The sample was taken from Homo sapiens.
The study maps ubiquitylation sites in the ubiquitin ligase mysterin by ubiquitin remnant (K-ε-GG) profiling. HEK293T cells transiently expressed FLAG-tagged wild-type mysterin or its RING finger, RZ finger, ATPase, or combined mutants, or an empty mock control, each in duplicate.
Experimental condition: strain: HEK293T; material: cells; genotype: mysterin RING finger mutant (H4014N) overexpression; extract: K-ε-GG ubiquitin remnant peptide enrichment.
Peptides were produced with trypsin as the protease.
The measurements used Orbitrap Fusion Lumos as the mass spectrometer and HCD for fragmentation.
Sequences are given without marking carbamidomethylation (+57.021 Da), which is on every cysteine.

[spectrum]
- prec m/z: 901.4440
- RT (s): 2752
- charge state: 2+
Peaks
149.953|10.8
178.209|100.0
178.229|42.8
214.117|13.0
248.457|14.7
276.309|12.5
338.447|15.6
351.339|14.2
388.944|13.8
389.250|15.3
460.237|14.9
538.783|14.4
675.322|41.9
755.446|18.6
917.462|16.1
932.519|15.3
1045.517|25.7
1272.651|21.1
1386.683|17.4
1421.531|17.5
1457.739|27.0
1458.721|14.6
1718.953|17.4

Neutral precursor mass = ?
Result 1800.873 Da; calc: (m/z − 1.00728) × 2.

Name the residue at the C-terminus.
Arginine (R)

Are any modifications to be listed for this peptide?
Yes, the peptide carries a diglycine remnant of ubiquitin on K10.

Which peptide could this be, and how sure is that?
AAAMANNLQK(gg)GSAGPMR, probability 0.99

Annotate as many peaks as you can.
460.237 y4, 675.322 y7 +GSA, 917.462 y8 +K(gg), 1045.517 y9 +Q, 1272.651 y11 +NL, 1386.683 y12 +N, 1457.739 y13 +A, 214.117 b3 +AAA